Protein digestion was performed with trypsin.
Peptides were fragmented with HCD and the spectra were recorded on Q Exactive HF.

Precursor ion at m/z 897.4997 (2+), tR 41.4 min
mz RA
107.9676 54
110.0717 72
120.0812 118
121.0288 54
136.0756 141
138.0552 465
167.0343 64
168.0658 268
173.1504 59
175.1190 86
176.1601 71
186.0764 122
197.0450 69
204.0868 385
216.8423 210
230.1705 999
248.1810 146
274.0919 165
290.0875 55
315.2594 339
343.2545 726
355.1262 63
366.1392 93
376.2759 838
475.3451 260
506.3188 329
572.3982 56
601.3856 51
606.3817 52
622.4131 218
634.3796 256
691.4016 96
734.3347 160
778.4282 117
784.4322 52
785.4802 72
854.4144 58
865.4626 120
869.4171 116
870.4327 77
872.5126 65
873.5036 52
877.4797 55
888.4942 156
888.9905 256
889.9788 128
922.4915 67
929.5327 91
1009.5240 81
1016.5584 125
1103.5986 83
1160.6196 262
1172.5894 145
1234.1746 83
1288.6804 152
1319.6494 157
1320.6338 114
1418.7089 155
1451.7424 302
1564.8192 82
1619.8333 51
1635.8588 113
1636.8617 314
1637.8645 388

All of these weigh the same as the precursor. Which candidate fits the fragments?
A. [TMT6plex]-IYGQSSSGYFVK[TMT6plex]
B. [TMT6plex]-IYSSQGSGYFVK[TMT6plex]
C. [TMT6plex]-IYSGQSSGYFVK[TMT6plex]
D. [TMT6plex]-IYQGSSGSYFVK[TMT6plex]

It is D, [TMT6plex]-IYQGSSGSYFVK[TMT6plex].

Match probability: 99%
Fragment matches:
120.0812: Imm-F
136.0756: Imm-Y
230.1705: intact tag
315.2594: a1
343.2545: b1
376.2759: y1
475.3451: y2
506.3188: b2
606.3817: a3
622.4131: y3
634.3796: b3
691.4016: b4
778.4282: b5
785.4802: y4
865.4626: b6
872.5126: y5
888.4942: p-H2O++
888.9905: p-NH3++
922.4915: b7
929.5327: y6
1009.5240: b8
1016.5584: y7
1103.5986: y8
1160.6196: y9
1172.5894: b9
1288.6804: y10
1319.6494: b10
1418.7089: b11
1451.7424: y11